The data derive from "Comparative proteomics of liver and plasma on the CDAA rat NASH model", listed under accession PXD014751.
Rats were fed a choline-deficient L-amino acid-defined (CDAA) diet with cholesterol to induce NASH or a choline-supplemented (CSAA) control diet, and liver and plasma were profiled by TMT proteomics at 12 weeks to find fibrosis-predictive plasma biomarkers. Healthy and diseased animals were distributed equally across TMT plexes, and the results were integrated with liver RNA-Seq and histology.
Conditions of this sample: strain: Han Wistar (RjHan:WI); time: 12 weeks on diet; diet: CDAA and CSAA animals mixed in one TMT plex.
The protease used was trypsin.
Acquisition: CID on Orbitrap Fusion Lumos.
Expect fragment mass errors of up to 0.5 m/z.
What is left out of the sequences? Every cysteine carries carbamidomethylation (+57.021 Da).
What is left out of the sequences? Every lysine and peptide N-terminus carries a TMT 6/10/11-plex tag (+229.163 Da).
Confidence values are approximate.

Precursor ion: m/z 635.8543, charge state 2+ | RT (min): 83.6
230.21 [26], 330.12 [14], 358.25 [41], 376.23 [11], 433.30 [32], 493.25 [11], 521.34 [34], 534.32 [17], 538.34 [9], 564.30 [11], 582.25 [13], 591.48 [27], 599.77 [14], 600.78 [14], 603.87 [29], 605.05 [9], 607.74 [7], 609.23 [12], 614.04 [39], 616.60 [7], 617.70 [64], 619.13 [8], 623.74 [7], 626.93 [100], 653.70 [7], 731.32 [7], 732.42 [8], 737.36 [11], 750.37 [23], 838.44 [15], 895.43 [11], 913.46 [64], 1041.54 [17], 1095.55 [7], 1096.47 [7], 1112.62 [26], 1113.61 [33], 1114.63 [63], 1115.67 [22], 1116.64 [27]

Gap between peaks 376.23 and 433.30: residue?
The residue matching the gap of 57.07 is glycine (G), residue mass 57.02.

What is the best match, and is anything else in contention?
QYDTTGK (high)

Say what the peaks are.
a1 (330.12), b1 (358.25), y1 (376.23), y2 (433.30), a2 (493.25), b2 (521.34), y3 (534.32), prec-H2O^2 (626.93), y5-H2O (732.42), b4 (737.36), y5 (750.37), b5 (838.44), b6 (895.43), y6 (913.46)

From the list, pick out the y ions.
y1, y2, y3, y5 and y6.